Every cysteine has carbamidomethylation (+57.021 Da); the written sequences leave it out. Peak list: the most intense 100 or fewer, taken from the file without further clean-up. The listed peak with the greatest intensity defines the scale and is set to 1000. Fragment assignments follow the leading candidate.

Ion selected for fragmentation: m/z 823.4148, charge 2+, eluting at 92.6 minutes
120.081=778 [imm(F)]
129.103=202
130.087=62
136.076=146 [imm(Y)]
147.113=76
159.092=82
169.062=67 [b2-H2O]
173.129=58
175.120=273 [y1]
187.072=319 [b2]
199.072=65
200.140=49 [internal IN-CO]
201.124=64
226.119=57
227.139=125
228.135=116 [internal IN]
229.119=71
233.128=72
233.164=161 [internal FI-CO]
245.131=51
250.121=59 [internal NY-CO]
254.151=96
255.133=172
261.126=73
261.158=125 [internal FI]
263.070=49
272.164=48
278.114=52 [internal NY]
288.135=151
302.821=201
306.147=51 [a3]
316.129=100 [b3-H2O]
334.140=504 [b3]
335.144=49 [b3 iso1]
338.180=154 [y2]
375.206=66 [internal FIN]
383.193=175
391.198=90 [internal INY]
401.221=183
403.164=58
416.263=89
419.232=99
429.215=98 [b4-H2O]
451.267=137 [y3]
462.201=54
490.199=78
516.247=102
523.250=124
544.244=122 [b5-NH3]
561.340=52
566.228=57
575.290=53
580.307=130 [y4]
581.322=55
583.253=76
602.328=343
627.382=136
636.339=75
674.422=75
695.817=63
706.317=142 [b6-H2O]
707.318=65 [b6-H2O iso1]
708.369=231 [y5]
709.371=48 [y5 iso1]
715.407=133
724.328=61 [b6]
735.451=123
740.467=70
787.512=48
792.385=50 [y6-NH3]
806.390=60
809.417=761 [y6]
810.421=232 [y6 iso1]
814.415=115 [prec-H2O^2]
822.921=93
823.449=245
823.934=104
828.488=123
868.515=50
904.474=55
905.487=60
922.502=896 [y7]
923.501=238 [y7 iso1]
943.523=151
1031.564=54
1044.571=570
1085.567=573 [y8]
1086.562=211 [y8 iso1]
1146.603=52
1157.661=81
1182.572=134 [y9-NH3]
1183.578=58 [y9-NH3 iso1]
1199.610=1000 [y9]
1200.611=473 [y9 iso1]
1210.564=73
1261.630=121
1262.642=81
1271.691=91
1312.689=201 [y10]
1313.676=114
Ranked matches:
1) EGFINYLTQELYR - near certain
Modified residues: none | Calculated monoisotopic mass: 1644.8148 Da | Precursor mass error: +0.2 ppm | Bonds covered: 11 of 12 | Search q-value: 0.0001 | Source protein: Kunitz-type protease inhibitor 1 (Spint1, Q9R097) | Measured neutral mass: 1644.815 Da

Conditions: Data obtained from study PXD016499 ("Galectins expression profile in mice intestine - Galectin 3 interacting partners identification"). Species sampled: Mus musculus. The sample: strain: C57BL/6; material: jejunum enterocytes. The protease here was trypsin. The fragmentation method was HCD.